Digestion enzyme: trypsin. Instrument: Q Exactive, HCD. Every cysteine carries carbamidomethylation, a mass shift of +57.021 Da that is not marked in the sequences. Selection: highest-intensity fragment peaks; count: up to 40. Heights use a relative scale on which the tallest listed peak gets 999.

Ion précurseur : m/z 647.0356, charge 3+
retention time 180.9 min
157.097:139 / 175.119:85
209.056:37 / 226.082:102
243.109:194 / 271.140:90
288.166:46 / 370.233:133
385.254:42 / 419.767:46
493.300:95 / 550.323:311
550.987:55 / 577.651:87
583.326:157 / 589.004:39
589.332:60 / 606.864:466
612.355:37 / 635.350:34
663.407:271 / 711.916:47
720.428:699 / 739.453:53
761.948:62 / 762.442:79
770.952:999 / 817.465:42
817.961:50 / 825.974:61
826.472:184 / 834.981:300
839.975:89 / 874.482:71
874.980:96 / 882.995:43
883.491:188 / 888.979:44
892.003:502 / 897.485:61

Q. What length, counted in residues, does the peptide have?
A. Peptide length = 17 residues.

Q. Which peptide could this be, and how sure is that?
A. GVNQTNLLNFVPTRPIR (99%)

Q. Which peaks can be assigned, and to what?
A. {"y13^2+": 770.95, "y12^2+": 720.43, "y15^2+": 892.00, "y10^2+": 606.86, "y9^2+": 550.32, "y14^2+": 834.98, "y11^2+": 663.41, "internal NQ": 243.11, "y15-NH3^2+": 883.49, "y14-NH3^2+": 826.47, "b2": 157.10, "y6^2+": 370.23, "b16-NH3^2+ isotope": 874.98, "y8^2+": 493.30, "b3": 271.14, "y1": 175.12, "y13-NH3^2+": 762.44, "b16-NH3^2+": 874.48, "y13-H2O^2+": 761.95, "y14-H2O^2+": 825.97, "y6": 739.45, "y12-NH3^2+": 711.92, "y7^2+": 419.77, "b16^2+": 883.00, "y3": 385.25}

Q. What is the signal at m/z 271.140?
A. The signal at m/z 271.140 corresponds to b3, namely the first 3 residues (GVN), charge 1+.

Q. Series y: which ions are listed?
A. y1, y3, y6, y7, y8, y9, y10, y11, y12, y13, y14 and y15.